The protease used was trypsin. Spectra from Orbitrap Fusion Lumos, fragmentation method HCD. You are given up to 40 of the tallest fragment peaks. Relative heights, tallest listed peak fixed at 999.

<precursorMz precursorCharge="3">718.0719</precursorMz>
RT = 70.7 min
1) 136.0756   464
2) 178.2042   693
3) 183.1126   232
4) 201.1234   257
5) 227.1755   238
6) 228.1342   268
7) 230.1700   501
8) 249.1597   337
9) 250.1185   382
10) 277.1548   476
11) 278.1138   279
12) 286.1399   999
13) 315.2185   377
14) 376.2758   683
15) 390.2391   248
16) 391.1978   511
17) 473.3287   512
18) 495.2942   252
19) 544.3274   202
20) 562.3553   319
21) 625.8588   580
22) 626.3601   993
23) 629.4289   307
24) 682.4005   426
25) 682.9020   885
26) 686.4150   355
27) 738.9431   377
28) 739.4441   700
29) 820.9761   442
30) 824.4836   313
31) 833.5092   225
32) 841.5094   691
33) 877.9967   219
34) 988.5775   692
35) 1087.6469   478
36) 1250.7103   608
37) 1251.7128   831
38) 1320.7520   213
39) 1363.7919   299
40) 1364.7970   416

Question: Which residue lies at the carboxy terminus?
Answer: K, that is, lysine.

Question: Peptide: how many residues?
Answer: Peptide length = 16 residues.

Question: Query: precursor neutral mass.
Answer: From (m/z − 1.00728) × 3 we get 2151.194 Da.

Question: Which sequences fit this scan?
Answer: LGDLNYLIYVFPDRPK[TMT6plex] [0.99]

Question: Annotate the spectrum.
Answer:
* 136.0756 = imm. Y
* 227.1755 = LI internal
* 228.1342 = LN internal
* 230.1700 = tag ion
* 249.1597 = YL-CO internal
* 250.1185 = NY-CO internal
* 277.1548 = YL internal
* 278.1138 = NY internal
* 286.1399 = b3
* 315.2185 = y3^2
* 376.2758 = y1
* 390.2391 = YLI internal
* 391.1978 = LNY internal
* 473.3287 = y2
* 544.3274 = y7^2
* 625.8588 = y8^2
* 629.4289 = y3
* 682.4005 = y9^2
* 738.9431 = y10^2
* 824.4836 = y5-NH3
* 841.5094 = y5
* 988.5775 = y6
* 1087.6469 = y7
* 1250.7103 = y8
* 1251.7128 = y8+i
* 1363.7919 = y9
* 1364.7970 = y9+i

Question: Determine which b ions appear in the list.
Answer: b3.

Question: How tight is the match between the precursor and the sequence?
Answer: The calculated value is m/z 718.0716, and the resulting error is +0.4 ppm.

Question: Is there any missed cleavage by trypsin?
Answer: None present.